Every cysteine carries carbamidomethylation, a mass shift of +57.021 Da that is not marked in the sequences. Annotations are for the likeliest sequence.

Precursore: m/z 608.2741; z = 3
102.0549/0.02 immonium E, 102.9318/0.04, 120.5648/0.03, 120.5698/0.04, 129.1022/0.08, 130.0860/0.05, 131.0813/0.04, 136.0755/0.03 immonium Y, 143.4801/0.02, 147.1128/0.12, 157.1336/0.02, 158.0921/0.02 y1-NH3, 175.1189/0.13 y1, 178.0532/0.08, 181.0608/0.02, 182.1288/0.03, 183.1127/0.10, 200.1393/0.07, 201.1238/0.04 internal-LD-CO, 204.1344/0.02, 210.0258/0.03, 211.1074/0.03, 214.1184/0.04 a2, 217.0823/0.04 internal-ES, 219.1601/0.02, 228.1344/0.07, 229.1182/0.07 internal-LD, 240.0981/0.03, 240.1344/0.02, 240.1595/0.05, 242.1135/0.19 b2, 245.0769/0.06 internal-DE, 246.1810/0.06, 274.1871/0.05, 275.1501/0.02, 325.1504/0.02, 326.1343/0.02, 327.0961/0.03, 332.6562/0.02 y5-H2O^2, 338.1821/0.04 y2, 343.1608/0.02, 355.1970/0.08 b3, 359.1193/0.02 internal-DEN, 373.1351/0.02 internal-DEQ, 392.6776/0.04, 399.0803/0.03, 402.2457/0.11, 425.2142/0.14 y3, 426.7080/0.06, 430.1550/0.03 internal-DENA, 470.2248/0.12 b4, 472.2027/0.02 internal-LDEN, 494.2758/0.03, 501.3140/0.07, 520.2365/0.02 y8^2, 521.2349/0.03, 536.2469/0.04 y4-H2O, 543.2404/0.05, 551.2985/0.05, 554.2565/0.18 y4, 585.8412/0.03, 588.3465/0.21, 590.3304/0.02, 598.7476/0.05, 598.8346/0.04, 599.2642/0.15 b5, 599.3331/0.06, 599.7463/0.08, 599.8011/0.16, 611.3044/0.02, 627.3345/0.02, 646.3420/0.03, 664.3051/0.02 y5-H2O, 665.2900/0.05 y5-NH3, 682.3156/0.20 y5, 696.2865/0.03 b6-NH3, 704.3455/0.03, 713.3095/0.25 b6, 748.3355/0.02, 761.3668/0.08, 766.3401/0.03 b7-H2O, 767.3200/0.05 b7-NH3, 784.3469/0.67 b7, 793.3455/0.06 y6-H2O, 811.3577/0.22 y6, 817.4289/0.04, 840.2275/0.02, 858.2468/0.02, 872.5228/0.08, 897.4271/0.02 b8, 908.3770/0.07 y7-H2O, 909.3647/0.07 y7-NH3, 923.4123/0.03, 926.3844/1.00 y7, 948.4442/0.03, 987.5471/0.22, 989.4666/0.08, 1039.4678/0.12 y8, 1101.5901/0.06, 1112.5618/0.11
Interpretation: [+26.0157]-SQLDENAIDEQESYR (confidence 0.85); alternatively another sequence or form (confidence 0.15)
Calculated mass: 1821.8017 Da
Matched intensity: 58%
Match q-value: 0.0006
Protein's organism: Caenorhabditis elegans

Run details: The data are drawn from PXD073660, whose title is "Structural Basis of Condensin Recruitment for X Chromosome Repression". Species: Caenorhabditis elegans. Recorded for this sample: treatment: BS3 cross-linking; dose: 0.5 mM BS3; extract: in-gel trypsin digest of cross-linked bands. The protease here was trypsin. The instrument in this experiment was Orbitrap Ascend.